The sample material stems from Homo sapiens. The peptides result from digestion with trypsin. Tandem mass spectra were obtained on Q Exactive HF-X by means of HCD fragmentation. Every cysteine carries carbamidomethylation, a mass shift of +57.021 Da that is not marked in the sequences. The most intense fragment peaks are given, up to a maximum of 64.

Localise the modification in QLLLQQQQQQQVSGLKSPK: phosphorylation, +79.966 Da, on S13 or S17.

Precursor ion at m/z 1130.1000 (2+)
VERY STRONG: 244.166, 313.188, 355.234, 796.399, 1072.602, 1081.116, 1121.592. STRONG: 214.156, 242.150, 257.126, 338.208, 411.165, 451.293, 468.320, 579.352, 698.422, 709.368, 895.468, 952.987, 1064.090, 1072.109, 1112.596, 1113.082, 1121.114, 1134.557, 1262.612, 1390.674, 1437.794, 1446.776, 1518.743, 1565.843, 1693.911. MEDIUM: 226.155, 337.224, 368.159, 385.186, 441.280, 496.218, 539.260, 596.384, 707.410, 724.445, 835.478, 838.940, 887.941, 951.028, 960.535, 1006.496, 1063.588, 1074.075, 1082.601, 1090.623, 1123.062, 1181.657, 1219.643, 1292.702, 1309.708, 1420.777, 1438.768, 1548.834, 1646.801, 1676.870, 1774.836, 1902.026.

It sits on S17: QLLLQQQQQQQVSGLKS[Phospho]PK. Judged by y3 at 411.165, y4 at 539.260 and y6 at 709.368, the fit is to S17 and not to S13.

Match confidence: 0.99
Annotated peaks:
214.16	a2
226.16	y2-H2O
242.15	b2
244.17	y2
257.13	int QQ
313.19	y3-H3PO4
337.22	b3-H2O
338.21	b3-NH3
355.23	b3
385.19	int QQQ
411.17	y3
441.28	y4-H3PO4
451.29	b4-NH3
468.32	b4
539.26	y4
579.35	b5-NH3
596.38	b5
698.42	y7-H3PO4
707.41	b6-NH3
709.37	y6
724.45	b6
796.40	y7
835.48	b7-NH3
895.47	y8
952.99	y16²⁺
960.54	y17-H3PO4²⁺
1006.50	y9-NH3
1081.12	parent-H3PO4²⁺
1121.59	parent-NH3²⁺
1134.56	y10-NH3
1181.66	y11-H3PO4
1219.64	b10-NH3
1262.61	y11-NH3
1390.67	y12-NH3
1437.79	y13-H3PO4
1446.78	b12-NH3
1518.74	y13-NH3
1565.84	y14-H3PO4
1646.80	y14-NH3
1693.91	y15-H3PO4
1774.84	y15-NH3